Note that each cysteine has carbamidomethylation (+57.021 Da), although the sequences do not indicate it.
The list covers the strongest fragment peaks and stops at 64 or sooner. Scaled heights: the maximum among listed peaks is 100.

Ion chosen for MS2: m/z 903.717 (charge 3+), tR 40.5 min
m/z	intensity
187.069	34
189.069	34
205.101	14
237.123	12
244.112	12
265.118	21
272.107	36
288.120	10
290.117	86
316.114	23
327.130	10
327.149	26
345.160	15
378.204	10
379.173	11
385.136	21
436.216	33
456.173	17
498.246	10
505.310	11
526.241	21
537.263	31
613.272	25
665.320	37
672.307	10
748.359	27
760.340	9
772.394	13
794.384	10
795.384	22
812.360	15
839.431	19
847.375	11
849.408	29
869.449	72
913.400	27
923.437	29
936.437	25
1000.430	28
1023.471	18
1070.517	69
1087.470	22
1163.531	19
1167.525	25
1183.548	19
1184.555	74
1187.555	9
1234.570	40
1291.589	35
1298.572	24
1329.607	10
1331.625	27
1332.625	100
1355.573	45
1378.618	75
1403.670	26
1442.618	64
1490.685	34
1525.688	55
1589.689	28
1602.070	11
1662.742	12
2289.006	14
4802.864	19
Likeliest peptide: MGTMSSFGPSHFSGPNSSTM(ox)QTSSSR
Est. probability: 99%
Chemical formula: C109H169N33O42S3
Monoisotopic mass: 2708.1265 Da
Intensity explained: 49%
Bonds covered: 14 of 25
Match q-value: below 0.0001
Protein match: Putative heat shock protein (G4V8X9)
Protein's organism: Schistosoma mansoni
Neutral mass: 2708.129 Da
Order taken from the database: M1-G2, S5-H11, P15-N16, S23-R26
Peak identities:
187.069	34	?
189.069	34	b2
205.101	14	?
237.123	12	?
244.112	12	?
265.118	21	?
272.107	36	b3-18
288.120	10	?
290.117	86	b3
316.114	23	?
327.130	10	?
327.149	26	?
345.160	15	?
378.204	10	?
379.173	11	internal GPSH
385.136	21	?
436.216	33	y4
456.173	17	?
498.246	10	?
505.310	11	?
526.241	21	?
537.263	31	y5
613.272	25	internal PSHFSG
665.320	37	y6
672.307	10	?
748.359	27	y7-64
760.340	9	?
772.394	13	?
794.384	10	?
795.384	22	?
812.360	15	y7
839.431	19	?
847.375	11	?
849.408	29	y8-64
869.449	72	?
913.400	27	y8
923.437	29	?
936.437	25	y9-64
1000.430	28	y9
1023.471	18	y10-64
1070.517	69	?
1087.470	22	y10
1163.531	19	?
1167.525	25	?
1183.548	19	?
1184.555	74	?
1187.555	9	?
1234.570	40	y12-64
1291.589	35	y13-64
1298.572	24	y12
1329.607	10	?
1331.625	27	?
1332.625	100	?
1355.573	45	y13
1378.618	75	y14-64
1403.670	26	?
1442.618	64	y14
1490.685	34	?
1525.688	55	y15-64
1589.689	28	y15
1602.070	11	?
1662.742	12	y16-64
2289.006	14	y22
4802.864	19	?
Looks chimeric with: DAESAFNFQCETTKR (2+), giving 316.114 (b3), 505.310 (y4), 794.384 (y6), 1183.548 (y9)

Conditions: Material from Schistosoma mansoni was analysed. Sample conditions: material: esophageal fragment; time: adult, 45 days after mouse infection. Protein digestion was performed with trypsin.